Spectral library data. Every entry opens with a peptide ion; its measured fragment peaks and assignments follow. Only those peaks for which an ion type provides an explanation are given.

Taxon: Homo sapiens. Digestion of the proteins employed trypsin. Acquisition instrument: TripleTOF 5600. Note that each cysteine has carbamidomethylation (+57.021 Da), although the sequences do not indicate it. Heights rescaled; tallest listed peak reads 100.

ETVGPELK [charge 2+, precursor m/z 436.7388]
86.097	19	immonium L/I
129.102	12	y(1)-H2O
147.112	8	y(1)
213.084	15	b(2)-H2O
231.098	7	b(2)
260.193	14	y(2)
284.128	9	internal GPE
312.153	16	b(3)-H2O
321.699	10	y(6) 2+
369.170	10	b(4)-H2O
486.294	44	y(4)
543.315	100	y(5)
642.386	27	y(6)
726.354	7	b(7)
743.430	7	y(7)
Confidence: 0.99

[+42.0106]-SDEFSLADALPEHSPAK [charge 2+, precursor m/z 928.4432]
110.068	21	immonium H
245.073	100	b(2)
315.209	16	y(3)
346.122	25	a(3)
356.106	19	b(3)-H2O
374.118	90	b(3)
402.232	31	y(4)
503.174	12	b(4)-H2O
521.191	40	b(4)
521.280	16	y(5)-H2O
539.302	17	y(5)
590.201	34	b(5)-H2O
608.212	26	b(5)
703.294	30	b(6)-H2O
747.376	28	y(7)-H2O
765.381	76	y(7)
878.484	23	y(8)
1046.542	15	y(10)-H2O
1064.526	17	y(10)
1135.554	50	y(11)
1248.637	14	y(12)
1335.694	45	y(13)
Confidence: 0.99